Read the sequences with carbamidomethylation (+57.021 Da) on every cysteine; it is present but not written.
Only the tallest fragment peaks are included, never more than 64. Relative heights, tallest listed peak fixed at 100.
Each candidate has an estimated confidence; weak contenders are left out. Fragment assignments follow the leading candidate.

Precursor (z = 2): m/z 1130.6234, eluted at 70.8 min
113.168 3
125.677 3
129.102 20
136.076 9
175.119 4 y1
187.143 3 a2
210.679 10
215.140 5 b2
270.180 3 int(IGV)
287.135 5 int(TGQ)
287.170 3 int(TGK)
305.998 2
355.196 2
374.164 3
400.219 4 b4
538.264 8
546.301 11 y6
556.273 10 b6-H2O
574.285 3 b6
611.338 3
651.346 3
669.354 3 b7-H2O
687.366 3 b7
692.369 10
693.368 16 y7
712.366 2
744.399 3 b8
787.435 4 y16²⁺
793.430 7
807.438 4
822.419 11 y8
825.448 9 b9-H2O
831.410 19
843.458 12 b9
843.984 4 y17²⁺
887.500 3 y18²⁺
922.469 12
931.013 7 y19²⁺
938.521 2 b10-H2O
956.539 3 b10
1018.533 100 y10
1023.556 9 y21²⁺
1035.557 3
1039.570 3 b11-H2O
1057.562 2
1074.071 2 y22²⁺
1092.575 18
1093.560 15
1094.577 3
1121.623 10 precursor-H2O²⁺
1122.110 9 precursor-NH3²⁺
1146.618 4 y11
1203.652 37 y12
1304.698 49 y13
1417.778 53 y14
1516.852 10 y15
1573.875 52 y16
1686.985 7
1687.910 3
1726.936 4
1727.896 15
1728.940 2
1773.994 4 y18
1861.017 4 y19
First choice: LTGQSSIGVITGKPVEFGGSLGR (99%)
Modified residues: none | Error: +4.4 ppm | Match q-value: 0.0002

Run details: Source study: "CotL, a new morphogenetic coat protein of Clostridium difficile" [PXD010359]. Sample from Clostridioides difficile 630. The study characterises CotL, a spore coat protein of Clostridioides difficile needed for assembly of the spore coat and exosporium. Shotgun proteomics of purified spores was used to identify spore proteins. Only one run, from strain 630 spores, is deposited here. Sample conditions: strain: 630; material: spores; extract: total spore proteins, urea 8 M. Proteolysis: trypsin. Acquisition details: instrument Q Exactive HF, fragmentation HCD.